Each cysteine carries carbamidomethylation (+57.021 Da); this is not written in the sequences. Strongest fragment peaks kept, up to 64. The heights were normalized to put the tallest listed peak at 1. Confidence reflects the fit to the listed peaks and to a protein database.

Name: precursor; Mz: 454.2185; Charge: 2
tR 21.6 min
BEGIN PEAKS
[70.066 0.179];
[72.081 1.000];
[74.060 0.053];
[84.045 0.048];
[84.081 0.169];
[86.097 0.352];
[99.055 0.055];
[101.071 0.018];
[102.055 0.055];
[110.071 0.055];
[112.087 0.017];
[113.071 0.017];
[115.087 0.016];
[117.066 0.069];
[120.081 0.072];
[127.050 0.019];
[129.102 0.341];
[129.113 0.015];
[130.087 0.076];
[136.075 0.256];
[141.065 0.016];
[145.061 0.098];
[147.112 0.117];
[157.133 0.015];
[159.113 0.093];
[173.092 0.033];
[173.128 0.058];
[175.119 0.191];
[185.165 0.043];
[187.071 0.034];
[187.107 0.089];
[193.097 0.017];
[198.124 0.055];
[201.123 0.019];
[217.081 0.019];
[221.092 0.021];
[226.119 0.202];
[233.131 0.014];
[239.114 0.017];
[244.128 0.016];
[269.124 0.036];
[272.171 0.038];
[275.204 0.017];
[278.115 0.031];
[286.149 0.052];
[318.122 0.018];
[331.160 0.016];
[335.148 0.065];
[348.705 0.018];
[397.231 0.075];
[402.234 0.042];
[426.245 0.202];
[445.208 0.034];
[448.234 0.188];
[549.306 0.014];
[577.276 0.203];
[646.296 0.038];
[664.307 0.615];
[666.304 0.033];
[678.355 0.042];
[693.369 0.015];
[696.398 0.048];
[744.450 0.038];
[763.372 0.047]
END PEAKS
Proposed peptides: {"GSVSELCR": "very high, 99%"}
Modified residues: only the fixed ones | Theoretical neutral mass: 906.4229 Da | Precursor mass error: -0.5 ppm | Explained intensity: 59% | Backbone bonds with an ion: 6 of 7 | Source protein: Eukaryotic translation initiation factor 3 subunit C (A0A7M7QF20) | Residues: 469-476 | Precursor neutral mass: 906.422 Da | Order taken from the database: G1-S2
Annotated peaks: y1 = 175.119, y2 = 335.148, y3 = 448.234, y4 = 577.276, y5 = 664.307, y6 = 763.372, b2 = 145.061, b3 = 244.128, b4 = 331.160, y2-NH3 = 318.122, y5-H2O = 646.296, b2-H2O = 127.050, b3-H2O = 226.119, a2 = 117.066, precursor-H2O^2+ = 445.208, int SV-CO = 159.113, int SV = 187.107, int SE = 217.081, V immonium = 72.081, E-H2O immonium = 84.045, L/I immonium = 86.097, E immonium = 102.055, R-NH3 immonium = 112.087, R immonium = 129.113

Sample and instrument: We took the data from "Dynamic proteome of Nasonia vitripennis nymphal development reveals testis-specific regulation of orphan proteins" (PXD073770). Species sampled: Nasonia vitripennis. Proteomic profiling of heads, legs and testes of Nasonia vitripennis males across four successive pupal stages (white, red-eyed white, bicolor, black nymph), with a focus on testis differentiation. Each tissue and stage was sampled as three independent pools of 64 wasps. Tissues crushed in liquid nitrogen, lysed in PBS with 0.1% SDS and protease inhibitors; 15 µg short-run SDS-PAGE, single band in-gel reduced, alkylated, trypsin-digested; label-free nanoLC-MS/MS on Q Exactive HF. Enzymatic digestion was performed using trypsin. Data acquired on Q Exactive HF.